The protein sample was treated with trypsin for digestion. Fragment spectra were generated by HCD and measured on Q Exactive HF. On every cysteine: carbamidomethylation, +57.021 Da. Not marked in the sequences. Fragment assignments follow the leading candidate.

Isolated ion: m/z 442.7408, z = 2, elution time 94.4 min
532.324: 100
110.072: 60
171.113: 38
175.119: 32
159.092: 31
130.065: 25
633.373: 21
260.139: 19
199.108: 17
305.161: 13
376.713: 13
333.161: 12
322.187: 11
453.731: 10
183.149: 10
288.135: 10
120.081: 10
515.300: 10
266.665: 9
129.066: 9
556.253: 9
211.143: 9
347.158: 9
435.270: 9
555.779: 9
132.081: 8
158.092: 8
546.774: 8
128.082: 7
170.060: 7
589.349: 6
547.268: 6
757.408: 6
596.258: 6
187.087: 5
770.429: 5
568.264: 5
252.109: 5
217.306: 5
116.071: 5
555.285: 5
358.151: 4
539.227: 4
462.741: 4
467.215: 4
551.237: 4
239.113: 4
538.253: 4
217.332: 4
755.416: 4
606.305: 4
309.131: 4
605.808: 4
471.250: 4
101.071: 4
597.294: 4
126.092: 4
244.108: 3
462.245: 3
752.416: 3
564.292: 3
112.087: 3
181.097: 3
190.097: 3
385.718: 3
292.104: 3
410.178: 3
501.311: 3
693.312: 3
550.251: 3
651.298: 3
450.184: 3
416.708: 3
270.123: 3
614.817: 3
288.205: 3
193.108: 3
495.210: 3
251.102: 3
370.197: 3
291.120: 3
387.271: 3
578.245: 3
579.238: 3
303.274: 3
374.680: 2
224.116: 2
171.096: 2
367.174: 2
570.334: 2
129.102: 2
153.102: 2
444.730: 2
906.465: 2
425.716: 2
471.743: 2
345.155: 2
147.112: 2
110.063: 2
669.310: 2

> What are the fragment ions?
ion	m/z
y1	175.119
y2	322.187
y3	435.270
y4	532.324
y4++	266.665
y5	633.373
y6	770.429
y6++	385.718
b2	252.109
y1-NH3	158.092
y2-NH3	305.161
y4-NH3	515.300
y6-H2O	752.416
y6-H2O++	376.713
a2	224.116
int TP-CO	171.113
int TP-H2O	181.097
int PI-CO	183.149
int TP	199.108
int PI	211.143
int HT	239.113
imm(H)	110.072
imm(R-NH3)	112.087
imm(F)	120.081

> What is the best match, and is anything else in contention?
NHTPIFR
P(correct): 0.99